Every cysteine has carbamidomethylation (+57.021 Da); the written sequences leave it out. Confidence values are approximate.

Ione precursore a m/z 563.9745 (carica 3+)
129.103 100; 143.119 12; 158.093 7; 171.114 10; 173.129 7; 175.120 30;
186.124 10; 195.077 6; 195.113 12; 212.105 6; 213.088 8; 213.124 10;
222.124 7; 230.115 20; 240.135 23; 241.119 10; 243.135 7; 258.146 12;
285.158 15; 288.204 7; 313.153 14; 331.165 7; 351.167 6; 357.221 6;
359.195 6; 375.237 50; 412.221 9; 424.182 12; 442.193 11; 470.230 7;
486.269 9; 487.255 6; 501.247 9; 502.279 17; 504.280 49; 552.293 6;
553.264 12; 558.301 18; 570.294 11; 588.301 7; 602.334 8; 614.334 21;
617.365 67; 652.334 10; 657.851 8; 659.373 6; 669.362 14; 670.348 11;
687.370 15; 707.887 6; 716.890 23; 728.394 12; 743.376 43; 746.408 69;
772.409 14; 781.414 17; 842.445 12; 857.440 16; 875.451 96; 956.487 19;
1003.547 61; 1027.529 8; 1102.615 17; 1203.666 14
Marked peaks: 175.12 = y1+, 288.20 = y2+, 375.24 = y3+, 504.28 = y4+, 617.37 = y5+, 746.41 = y6+, 875.45 = y7+, 1003.55 = y8+, 502.28 = y8++, 1102.62 = y9+, 1203.67 = y10+, 602.33 = y10++, 716.89 = y12++, 781.41 = y13++, 258.15 = b2+, 359.20 = b3+, 487.26 = b4+, 588.30 = b5+, 687.37 = b6+, 158.09 = y1-NH3+, 486.27 = y4-H2O+, 728.39 = y6-H2O+, 857.44 = y7-H2O+, 657.85 = y11-NH3++, 707.89 = y12-H2O++, 772.41 = y13-H2O++, 240.14 = b2-H2O+, 241.12 = b2-NH3+, 470.23 = b4-NH3+, 570.29 = b5-H2O+, 669.36 = b6-H2O+, 670.35 = b6-NH3+, 659.37 = a6+, 558.30 = precursor-NH3+++, 212.11 = internal-TQ-H2O, 230.12 = internal-TQ, 243.14 = internal-EL, 313.15 = internal-TQT-H2O, 331.17 = internal-TQT
Candidate peptides:
#1 KETQTVKEELESLR, secure, 99%
Modified residues: none
Formula: C71H124N20O27
Share of listed intensity explained: 68%
Source protein: GRIP and coiled-coil domain-containing protein 2 (GCC2, Q8IWJ2)
Precursor neutral mass: 1688.902 Da

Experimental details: Sample species: Homo sapiens. Protease used: trypsin. Fragmented using HCD.